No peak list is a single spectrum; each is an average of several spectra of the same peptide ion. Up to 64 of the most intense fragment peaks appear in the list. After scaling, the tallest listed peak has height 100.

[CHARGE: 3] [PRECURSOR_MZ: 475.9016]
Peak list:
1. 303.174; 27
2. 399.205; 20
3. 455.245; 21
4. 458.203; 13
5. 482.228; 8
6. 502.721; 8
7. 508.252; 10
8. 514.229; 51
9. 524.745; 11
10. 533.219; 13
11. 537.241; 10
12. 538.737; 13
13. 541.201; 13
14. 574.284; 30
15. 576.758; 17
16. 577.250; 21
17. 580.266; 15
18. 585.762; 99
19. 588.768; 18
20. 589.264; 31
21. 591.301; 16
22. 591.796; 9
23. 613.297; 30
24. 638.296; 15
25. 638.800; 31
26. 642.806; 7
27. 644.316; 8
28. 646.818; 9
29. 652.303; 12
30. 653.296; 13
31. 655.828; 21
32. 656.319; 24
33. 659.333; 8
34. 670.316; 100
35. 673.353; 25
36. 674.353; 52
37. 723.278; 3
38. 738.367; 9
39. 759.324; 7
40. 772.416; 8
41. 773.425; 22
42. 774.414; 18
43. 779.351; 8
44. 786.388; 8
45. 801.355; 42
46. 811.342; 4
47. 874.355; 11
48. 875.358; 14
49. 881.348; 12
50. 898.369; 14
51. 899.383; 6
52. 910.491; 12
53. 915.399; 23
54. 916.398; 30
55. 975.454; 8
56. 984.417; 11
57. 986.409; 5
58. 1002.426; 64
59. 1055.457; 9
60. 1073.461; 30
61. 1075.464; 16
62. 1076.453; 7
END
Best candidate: AALPASNMGVDSHR (0.99)
Elemental formula: C58H96N20O20S
Calculated monoisotopic mass: 1424.6830 Da
Backbone bonds with an ion: 9 of 13
Order taken from the database: A1-L3, S12-R14
Labelled peaks:
mz,ion
399.205,y3
458.203,y8^2
514.229,y4
537.241,y10^2
576.758,y11-H2O^2
577.250,y11-NH3^2
585.762,y11^2
613.297,y5
652.303,y6-H2O
653.296,y6-NH3
670.316,y6
801.355,y7
898.369,y8-NH3
899.383,y8-NH3 M+1
915.399,y8
984.417,y9-H2O
1002.426,y9
1055.457,y10-H2O
1073.461,y10

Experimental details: organism=Zea mays. The experiment used CID for fragmentation.